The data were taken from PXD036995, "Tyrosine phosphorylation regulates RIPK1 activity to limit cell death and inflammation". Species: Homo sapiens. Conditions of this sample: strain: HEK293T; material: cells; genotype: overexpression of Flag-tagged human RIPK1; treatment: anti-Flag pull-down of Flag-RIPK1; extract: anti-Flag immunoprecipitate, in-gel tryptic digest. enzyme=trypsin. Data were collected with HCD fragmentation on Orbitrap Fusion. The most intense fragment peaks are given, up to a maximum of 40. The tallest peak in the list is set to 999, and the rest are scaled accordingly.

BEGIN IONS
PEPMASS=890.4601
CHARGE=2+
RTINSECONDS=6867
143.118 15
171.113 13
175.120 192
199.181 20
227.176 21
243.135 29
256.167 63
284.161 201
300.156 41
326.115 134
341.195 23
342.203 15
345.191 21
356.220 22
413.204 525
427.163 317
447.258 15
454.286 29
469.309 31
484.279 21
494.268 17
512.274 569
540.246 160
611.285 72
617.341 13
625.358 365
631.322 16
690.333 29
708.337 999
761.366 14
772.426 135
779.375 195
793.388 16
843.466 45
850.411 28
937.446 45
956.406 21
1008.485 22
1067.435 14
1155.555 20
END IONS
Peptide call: IILEIIEGMC(+47.98)YLHGK [0.35]; alternatively something unlisted [0.65]
Measured neutral mass: 1778.906 Da
Interpreted peaks:
mz,ion
199.181,a2
227.176,b2
341.195,y3
454.286,y4
469.309,b4
617.341,y5
956.406,y8
1067.435,y9-H2O